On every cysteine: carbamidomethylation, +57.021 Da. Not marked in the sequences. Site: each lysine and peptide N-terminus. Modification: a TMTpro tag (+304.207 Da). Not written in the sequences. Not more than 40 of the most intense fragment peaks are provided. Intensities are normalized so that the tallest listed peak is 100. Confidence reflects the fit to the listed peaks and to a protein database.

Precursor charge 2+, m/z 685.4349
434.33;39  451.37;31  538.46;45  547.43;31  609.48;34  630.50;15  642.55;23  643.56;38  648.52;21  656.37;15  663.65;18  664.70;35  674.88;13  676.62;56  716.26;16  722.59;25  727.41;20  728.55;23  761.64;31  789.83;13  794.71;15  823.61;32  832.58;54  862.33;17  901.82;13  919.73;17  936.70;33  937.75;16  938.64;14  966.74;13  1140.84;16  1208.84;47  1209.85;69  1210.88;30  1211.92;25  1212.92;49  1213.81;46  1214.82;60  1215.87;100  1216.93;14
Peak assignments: 451.37 = y1 +K | 538.46 = y2 +S | 609.48 = y3 +A | 722.59 = y4 +L | 823.61 = y5 +T | 936.70 = y6 +L | 434.33 = b1 +E | 547.43 = b2 +L | 648.52 = b3 +T | 761.64 = b4 +L | 832.58 = b5 +A | 919.73 = b6 +S | 630.50 = b3-H2O | 676.62 = precursor-H2O^2+ | 937.75 = y6 iso1
Best match: ELTLASK, firm
Mods: only the fixed ones | Elemental formula: C49[13C]14H110N10[15N]4O18 | Calculated mass: 1368.8474 Da | Matched intensity: 39% | Cleavages seen: 6 of 6 | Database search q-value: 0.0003 | Protein: Pre-mRNA cleavage complex 2 protein Pcf11 (PCF11, O94913) | Position in protein: 655-661 | Organism: Homo sapiens | Neutral mass: 1368.855 Da | Stretches of unproven order: none

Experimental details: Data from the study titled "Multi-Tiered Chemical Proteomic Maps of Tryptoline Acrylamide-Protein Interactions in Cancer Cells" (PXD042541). This sample is of Homo sapiens origin. Sample conditions: strain: Ramos; material: cells. Digest: trypsin. Ions fragmented via CID. Low-resolution MS/MS; allow 0.5 m/z on fragment masses.